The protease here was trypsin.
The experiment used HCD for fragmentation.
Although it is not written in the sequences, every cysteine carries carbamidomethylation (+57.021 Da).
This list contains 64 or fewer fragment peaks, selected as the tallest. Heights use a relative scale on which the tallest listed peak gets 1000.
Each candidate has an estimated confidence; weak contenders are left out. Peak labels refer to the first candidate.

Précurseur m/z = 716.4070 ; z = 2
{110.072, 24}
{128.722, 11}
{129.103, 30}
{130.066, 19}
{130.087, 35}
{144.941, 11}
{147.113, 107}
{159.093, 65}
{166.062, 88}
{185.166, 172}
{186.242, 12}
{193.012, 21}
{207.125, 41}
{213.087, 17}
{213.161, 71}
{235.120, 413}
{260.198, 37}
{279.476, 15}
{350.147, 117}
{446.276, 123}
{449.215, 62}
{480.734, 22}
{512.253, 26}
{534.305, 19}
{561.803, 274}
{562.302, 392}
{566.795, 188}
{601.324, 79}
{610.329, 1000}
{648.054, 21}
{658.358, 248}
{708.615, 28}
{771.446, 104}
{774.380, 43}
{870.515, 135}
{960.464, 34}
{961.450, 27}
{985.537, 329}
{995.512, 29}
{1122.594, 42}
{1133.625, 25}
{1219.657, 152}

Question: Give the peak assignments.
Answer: 147.113 y1 | 260.198 y2 | 446.276 y3 | 658.358 y5 | 771.446 y6 | 870.515 y7 | 985.537 y8 | 1122.594 y9 | 561.803 y9^2+ | 1219.657 y10 | 610.329 y10^2+ | 213.161 b2 | 562.302 b5 | 129.103 y1-H2O | 130.087 y1-NH3 | 601.324 y10-H2O^2+ | 185.166 a2 | 534.305 a5 | 207.125 internal PH-CO | 213.087 internal PD | 235.120 internal PH | 350.147 internal PHD | 449.215 internal PHDV | 512.253 internal LPDW | 110.072 immonium H | 159.093 immonium W

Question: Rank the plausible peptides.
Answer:
- VIPHDVLPDWLK | very strong